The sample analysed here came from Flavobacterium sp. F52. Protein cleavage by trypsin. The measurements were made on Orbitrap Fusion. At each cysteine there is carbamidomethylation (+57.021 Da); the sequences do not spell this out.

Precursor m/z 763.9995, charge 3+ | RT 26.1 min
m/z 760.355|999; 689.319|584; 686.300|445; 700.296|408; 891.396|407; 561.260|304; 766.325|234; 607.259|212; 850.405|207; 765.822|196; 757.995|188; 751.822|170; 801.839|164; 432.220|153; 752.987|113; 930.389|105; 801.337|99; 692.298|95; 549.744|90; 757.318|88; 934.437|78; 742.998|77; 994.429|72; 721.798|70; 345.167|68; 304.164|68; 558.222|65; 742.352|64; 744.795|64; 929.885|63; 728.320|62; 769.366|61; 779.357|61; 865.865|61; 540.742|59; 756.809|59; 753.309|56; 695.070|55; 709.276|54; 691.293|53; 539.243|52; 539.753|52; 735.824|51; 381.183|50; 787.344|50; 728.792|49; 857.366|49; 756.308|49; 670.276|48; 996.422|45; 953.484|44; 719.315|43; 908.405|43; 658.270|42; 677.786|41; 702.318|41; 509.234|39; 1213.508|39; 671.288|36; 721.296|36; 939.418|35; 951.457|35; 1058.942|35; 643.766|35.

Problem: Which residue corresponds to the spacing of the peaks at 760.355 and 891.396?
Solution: The two peaks differ by 131.041; this matches methionine (M), residue mass 131.040.

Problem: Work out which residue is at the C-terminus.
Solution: Arginine, R.

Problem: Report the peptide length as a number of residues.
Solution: Its length is 20 residues.

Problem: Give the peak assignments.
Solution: 304.164 -> y(2), 345.167 -> y(5)²⁺, 381.183 -> b(8)-H2O²⁺, 432.220 -> y(3), 539.243 -> y(8)²⁺, 540.742 -> b(11)-H2O²⁺, 549.744 -> b(11)²⁺, 561.260 -> y(4), 607.259 -> b(12)²⁺, 670.276 -> y(10)²⁺, 689.319 -> y(5), 691.293 -> b(13)-H2O²⁺, 700.296 -> b(13)²⁺, 742.352 -> y(6)-H2O, 756.308 -> y(12)²⁺, 756.809 -> b(14)-H2O²⁺, 757.995 -> precursor-H2O³⁺, 760.355 -> y(6), 765.822 -> b(14)²⁺, 766.325 -> b(14)²⁺ M+1, 779.357 -> b(8), 801.337 -> b(15)²⁺, 801.839 -> b(15)²⁺ M+1, 850.405 -> b(9), 891.396 -> y(7), 929.885 -> b(17)²⁺, 930.389 -> b(17)²⁺ M+1, 951.457 -> b(10), 1213.508 -> b(12)

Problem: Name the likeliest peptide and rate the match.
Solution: IGEVHDGAATM[Oxidation]DWMAQEQER, 99%